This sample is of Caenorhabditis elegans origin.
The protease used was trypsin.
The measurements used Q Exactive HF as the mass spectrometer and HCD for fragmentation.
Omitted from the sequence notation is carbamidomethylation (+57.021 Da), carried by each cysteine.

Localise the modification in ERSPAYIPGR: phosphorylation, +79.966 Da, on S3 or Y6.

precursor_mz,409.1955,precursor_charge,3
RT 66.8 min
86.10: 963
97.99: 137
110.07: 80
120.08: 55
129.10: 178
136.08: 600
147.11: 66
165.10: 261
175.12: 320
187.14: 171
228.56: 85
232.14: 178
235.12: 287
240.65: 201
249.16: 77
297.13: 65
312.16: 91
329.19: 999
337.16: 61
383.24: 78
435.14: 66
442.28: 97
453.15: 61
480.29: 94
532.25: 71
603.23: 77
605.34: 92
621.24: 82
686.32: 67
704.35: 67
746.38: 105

When tested against b3 at 453.15, y5 at 605.34 and b5 at 621.24, the placement at S3 holds and the placement at Y6 does not. The modification resides on S3; written in full, ERS(ph)PAYIPGR.

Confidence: secure, 99%
Ion assignments: 175.12: y1 +R, 232.14: y2 +G, 329.19: y3 +P, 165.10: y3^2+, 442.28: y4 +I, 605.34: y5 +Y, 453.15: b3 +ERS(ph), 621.24: b5 +PA, 312.16: y3-NH3, 435.14: b3-H2O, 603.23: b5-H2O, 686.32: b6-H3PO4, 86.10: Imm-L/I, 136.08: Imm-Y